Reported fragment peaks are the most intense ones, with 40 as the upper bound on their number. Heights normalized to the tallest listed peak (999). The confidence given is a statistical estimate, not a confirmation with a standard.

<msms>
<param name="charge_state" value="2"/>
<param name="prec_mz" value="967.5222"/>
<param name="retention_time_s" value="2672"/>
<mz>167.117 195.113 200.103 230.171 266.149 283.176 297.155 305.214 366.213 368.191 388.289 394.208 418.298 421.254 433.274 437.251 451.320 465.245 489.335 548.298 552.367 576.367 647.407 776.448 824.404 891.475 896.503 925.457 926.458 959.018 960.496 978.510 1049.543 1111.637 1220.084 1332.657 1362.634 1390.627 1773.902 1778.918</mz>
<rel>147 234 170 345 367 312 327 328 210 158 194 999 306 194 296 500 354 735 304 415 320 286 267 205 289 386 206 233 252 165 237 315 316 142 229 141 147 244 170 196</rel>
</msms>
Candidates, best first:
* [TMTpro]-QDFETLSQETK[TMTpro] [confident, 99%]
Theoretical neutral mass: 1933.0290 Da
Share of listed intensity explained: 25%
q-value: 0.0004
Source protein: Early endosome antigen 1 (EEA1, Q15075)
Protein positions: 814-824
Neutral mass: 1933.030 Da
Fragment ions: {"y1": 451.320, "y2": 552.367, "y5": 896.503, "b1": 433.274, "b2": 548.298, "b4": 824.404, "b5": 925.457, "precursor-NH3(2+)": 959.018, "whole tag": 305.214, "b5 isotope": 926.458}

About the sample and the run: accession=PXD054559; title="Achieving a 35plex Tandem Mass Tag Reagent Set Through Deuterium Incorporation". Species of origin: Homo sapiens. Sample conditions: material: cells. The sample was digested using trypsin. The data were collected using HCD fragmentation.